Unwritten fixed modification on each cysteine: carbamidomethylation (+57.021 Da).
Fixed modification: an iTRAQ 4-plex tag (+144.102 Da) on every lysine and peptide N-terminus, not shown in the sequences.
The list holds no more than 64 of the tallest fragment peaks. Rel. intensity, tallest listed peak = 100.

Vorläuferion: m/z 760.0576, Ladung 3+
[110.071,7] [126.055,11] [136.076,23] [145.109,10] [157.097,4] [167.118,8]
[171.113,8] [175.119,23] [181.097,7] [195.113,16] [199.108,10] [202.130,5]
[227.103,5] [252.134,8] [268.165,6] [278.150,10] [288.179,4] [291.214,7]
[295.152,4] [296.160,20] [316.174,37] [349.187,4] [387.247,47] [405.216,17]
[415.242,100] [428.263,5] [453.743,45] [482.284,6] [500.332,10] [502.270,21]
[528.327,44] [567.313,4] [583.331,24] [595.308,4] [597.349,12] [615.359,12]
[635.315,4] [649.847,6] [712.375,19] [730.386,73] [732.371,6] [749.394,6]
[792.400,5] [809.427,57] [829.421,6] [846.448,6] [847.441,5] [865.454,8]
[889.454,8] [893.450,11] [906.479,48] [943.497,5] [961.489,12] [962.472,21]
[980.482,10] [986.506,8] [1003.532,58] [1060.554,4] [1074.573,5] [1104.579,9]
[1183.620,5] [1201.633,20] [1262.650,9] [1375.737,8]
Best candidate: GNVLSDYSPPTPPPETGLHR (99%)
Elemental formula: C98[13C]3H156N27[15N]O32; Share of listed intensity explained: 88%; Backbone bonds with an ion: 17 of 19; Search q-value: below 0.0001; Protein: Phosphatidylethanolamine-binding protein 4 (Pebp4, Q9D9G2); Measured neutral mass: 2277.151 Da
Assigned peaks:
mz,ion
110.071,imm(H)
136.076,imm(Y)
145.109,intact tag
167.118,internal PP-CO
171.113,internal GL
175.119,y1
181.097,internal PT-H2O
195.113,internal PP
199.108,internal PT
202.130,b1
227.103,internal PE
278.150,internal PPT-H2O
288.179,a2
295.152,y2-NH3
296.160,internal PPT
316.174,b2
387.247,a3
405.216,y7²⁺
415.242,b3
453.743,y8²⁺
482.284,y4
500.332,a4
502.270,y9²⁺
528.327,b4
583.331,y5
595.308,internal PPETGL
597.349,b5-H2O
615.359,b5
635.315,internal PETGLH
649.847,y12²⁺
712.375,y6
730.386,b6
792.400,y7-NH3
809.427,y7
865.454,a7
889.454,y8-NH3
893.450,b7
906.479,y8
962.472,b8-H2O
980.482,b8
986.506,y9-NH3
1003.532,y9
1104.579,y10
1183.620,y11-H2O
1201.633,y11

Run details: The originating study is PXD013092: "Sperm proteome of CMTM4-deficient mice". This sample is of Mus musculus origin. Sample conditions: material: sperm; itraq mix: Cmtm4 knockout and wild type. The enzyme used for digestion was trypsin. The measurements were made on Q Exactive.